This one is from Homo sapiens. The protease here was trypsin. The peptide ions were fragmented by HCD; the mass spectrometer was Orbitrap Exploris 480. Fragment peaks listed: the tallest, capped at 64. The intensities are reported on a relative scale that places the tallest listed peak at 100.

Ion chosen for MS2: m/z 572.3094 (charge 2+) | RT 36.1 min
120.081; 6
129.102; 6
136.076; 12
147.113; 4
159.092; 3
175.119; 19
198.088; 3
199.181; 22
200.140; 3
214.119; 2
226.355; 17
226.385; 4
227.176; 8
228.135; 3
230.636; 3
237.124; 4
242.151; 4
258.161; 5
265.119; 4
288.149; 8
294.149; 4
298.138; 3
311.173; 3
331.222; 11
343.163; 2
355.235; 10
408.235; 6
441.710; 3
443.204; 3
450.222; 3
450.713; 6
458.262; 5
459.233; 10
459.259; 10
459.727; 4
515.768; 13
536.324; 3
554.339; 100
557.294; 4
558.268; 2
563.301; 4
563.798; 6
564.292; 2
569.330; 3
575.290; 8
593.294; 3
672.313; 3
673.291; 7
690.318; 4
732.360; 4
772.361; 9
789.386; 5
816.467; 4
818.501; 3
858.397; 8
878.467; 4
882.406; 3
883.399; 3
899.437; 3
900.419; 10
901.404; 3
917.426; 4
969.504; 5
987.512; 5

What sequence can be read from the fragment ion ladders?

The neutral mass is 1142.604 Da for the 2+ precursor at m/z 572.3094.

The y-ion series, read from the C-terminus, with a start of 19.018 (water plus a proton):
y1 175.119: +156.101 = R
y2 331.222: +156.103 = R
y4 575.290: +244.068 = a gap that may be D + E (this step gives no order)
y5 690.318: +115.028 = D
y6 789.386: +99.068 = V
Remainder from the last y ion to MH+: 354.23 = an open gap

Series: b; read from: N-terminus; start: a proton (1.007):
b2 227.176: +226.169 = possibly L/I + L/I
b3 355.235: +128.059 = Q
b5 569.330: +214.095 = a gap that may be D + V (this step gives no order)
b? 969.504: +400.174 = an open gap
What is left from the last b ion to MH+ less water: 156.10 = R

These steps get as far as <226.169>QVD<244.068>RR, leaving the gaps open.

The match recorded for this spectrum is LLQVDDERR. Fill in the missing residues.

The gap of 226.169 is LL, calculated 226.168.
The gap of 244.068 is DE, calculated 244.070.
Total: 1142.604 Da calculated, 1142.604 Da from the precursor.

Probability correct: 99%
Peak identities: y1 = 175.119; a2 = 199.181; internal QV-CO = 200.140; b2 = 227.176; internal QV = 228.135; internal LQ = 242.151; y4 2+ = 288.149; y2 = 331.222; internal QVD = 343.163; b3 = 355.235; y7-H2O 2+ = 450.222; y7-NH3 2+ = 450.713; y8 2+ = 515.768; y4-NH3 = 558.268; parent-H2O 2+ = 563.301; parent-NH3 2+ = 563.798; b5 = 569.330; y4 = 575.290; y5-H2O = 672.313; y5-NH3 = 673.291; y5 = 690.318; y6-NH3 = 772.361; y6 = 789.386; y7-H2O = 899.437; y7-NH3 = 900.419; b8 = 969.504